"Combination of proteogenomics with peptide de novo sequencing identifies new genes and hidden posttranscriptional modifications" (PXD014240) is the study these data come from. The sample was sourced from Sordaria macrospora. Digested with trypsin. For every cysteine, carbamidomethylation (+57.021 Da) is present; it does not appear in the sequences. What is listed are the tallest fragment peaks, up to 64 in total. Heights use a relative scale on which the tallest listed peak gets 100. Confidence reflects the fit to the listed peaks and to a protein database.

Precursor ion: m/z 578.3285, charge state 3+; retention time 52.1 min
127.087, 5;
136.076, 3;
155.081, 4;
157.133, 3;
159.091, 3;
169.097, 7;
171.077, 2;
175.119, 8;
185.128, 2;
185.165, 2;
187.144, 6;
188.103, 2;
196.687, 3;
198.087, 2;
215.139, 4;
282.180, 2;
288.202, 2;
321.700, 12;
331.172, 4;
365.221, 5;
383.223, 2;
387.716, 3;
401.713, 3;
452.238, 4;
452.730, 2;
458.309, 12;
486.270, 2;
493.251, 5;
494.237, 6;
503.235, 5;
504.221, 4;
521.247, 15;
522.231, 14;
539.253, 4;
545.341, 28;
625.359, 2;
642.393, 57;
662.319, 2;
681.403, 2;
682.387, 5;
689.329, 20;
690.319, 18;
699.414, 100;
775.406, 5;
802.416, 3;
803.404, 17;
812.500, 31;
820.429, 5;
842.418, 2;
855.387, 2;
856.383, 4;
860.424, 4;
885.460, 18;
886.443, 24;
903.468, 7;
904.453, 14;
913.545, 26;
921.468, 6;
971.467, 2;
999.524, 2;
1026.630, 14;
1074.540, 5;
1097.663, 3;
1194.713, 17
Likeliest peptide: QSVSHPAITLGPSGLLR
Match probability: 99%
PTMs: none
Precursor error: +0.3 ppm
Matched intensity: 80%
From protein: Uncharacterized protein (SMACR_01553, A0A8S9A366)
Organism: Sordaria macrospora
Peak annotations: 127.087 GP-CO internal | 155.081 GP internal | 157.133 AI-CO internal | 169.097 PA internal | 175.119 y(1) | 185.128 AI internal | 187.144 IT-CO internal | 188.103 a(2) | 198.087 b(2)-H2O | 215.139 IT internal | 282.180 PAI internal | 288.202 y(2) | 321.700 y(6)(2+) | 401.713 b(8)-H2O(2+) | 452.238 b(9)-H2O(2+) | 452.730 b(9)-NH3(2+) | 458.309 y(4) | 521.247 b(5)-H2O | 522.231 b(5)-NH3 | 539.253 b(5) | 545.341 y(5) | 625.359 y(6)-NH3 | 642.393 y(6) | 681.403 y(7)-H2O | 682.387 y(7)-NH3 | 689.329 b(7)-H2O | 690.319 b(7)-NH3 | 699.414 y(7) | 802.416 b(8)-H2O | 803.404 b(8)-NH3 | 812.500 y(8) | 820.429 b(8) | 903.468 b(9)-H2O | 904.453 b(9)-NH3 | 913.545 y(9) | 921.468 b(9) | 1026.630 y(10) | 1097.663 y(11) | 1194.713 y(12)